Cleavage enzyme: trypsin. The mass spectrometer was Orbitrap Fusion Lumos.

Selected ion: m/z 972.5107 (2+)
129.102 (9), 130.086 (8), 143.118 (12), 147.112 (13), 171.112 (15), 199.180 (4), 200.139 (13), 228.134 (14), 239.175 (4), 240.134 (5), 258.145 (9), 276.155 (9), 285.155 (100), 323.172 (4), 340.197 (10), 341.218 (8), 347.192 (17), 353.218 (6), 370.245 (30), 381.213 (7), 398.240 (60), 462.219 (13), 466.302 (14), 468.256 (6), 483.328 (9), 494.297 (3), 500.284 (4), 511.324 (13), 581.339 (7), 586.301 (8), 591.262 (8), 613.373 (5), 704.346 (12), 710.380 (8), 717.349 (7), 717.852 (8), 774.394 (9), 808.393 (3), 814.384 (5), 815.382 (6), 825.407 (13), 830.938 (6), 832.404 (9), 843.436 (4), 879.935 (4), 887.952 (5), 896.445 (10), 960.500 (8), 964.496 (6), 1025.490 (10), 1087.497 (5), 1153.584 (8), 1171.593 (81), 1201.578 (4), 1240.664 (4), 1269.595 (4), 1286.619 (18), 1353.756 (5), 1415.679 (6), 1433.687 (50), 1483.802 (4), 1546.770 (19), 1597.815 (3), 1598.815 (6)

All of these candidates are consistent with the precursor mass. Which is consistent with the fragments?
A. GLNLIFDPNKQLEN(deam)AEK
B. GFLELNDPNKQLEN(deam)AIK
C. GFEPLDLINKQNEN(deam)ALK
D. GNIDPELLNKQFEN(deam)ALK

Best fit: A
Matched b and y ions: 21 for A, 1 for B, 1 for C and 2 for D.

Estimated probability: 99%
Fragment assignments: y1-H2O 129.102, y1-NH3 130.086, a2 143.118, y1 147.112, b2 171.112, int. LN-CO 200.139, int. LN 228.134, y2-H2O 258.145, y2 276.155, b3 285.155, int. PNK 340.197, int. LNL 341.218, y3 347.192, a4 370.245, b4-NH3 381.213, b4 398.240, y4 462.219, int. PNKQ 468.256, a5 483.328, b5-NH3 494.297, b5 511.324, int. PNKQL 581.339, y10 2+ 586.301, y5 591.262, y6 704.346, int. PNKQLE 710.380, y12 2+ 717.349, y12 2+ M+1 717.852, y7-NH3 815.382, y7 832.404, y8 960.500, y10-H2O 1153.584, y10 1171.593, b11 1240.664, y11-NH3 1269.595, y11 1286.619, b12 1353.756, y12-H2O 1415.679, y12 1433.687, y13 1546.770, b14 1597.815, b14 M+1 1598.815